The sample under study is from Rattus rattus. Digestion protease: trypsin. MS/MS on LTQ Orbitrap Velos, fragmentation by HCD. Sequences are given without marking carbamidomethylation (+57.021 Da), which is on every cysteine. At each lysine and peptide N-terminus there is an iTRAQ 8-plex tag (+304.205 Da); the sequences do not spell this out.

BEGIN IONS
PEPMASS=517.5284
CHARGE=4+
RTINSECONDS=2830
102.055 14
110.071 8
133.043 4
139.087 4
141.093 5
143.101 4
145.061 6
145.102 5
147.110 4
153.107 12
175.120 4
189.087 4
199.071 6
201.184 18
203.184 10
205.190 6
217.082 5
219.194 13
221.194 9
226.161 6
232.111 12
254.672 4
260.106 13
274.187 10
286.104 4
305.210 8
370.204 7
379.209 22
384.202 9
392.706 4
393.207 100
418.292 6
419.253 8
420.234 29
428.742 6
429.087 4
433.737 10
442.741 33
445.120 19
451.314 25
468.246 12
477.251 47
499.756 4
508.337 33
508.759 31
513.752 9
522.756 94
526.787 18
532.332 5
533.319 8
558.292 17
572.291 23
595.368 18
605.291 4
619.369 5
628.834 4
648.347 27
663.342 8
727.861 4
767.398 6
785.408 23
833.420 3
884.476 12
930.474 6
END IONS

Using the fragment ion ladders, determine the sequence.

Precursor neutral mass is 2066.084 Da (m/z 517.5284, charge state 4+).

y series, C-terminal residue first, counted from water plus a proton (19.018):
y1 451.314: +432.296 = K(+304.21)
y2 508.337: +57.023 = G
y3 595.368: +87.031 = S
From the end of the y ladder to the whole peptide (MH+): 1471.72 = a stretch of undetermined residues

Reading the b ions from the N-terminus, with a proton (1.007) as the start:
b1 420.234: +419.227 = D with the terminal +304.21
b2 533.319: +113.085 = L/I
b3 648.347: +115.028 = perhaps D
b4 785.408: +137.061 = H
b5 884.476: +99.068 = V

Given the precursor mass, the b ion at 884.476 and the y ion at 595.368 break bonds that are 588.26 apart: a stretch of undetermined residues

These singly charged ions give only part of the sequence: DL<115.028>HV<588.26>SGK. Mass does not tell L from I, so L stands for either.

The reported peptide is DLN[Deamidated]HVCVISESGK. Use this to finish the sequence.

115.028 Da is N[Deamidated], whose residues add up to 115.027.
588.26 Da is C[Carbamidomethyl]VISE, whose residues add up to 588.258.
Its calculated mass is 2066.093 Da, and the precursor gives 2066.084.

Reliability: almost certain
Fragment annotation: {"E immonium": 102.055, "H immonium": 110.071, "C(cam) immonium": 133.043, "internal-SG": 145.061, "internal-SE-CO": 189.087, "internal-SE-H2O": 199.071, "internal-SE": 217.082, "y1++": 226.161, "internal-VC-CO": 232.111, "y2++": 254.672, "internal-VC": 260.106, "cleaved tag": 305.210, "b4-H2O++": 384.202, "b4++": 393.207, "b1": 420.234, "b5-H2O++": 433.737, "b5++": 442.741, "y1": 451.314, "y2": 508.337, "b6-H2O++": 513.752, "b6++": 522.756, "b2": 533.319, "b7++": 572.291, "y3": 595.368, "b8++": 628.834, "b3": 648.347, "b9-H2O++": 663.342, "b10-H2O++": 727.861, "b4-H2O": 767.398, "b4": 785.408, "b5": 884.476}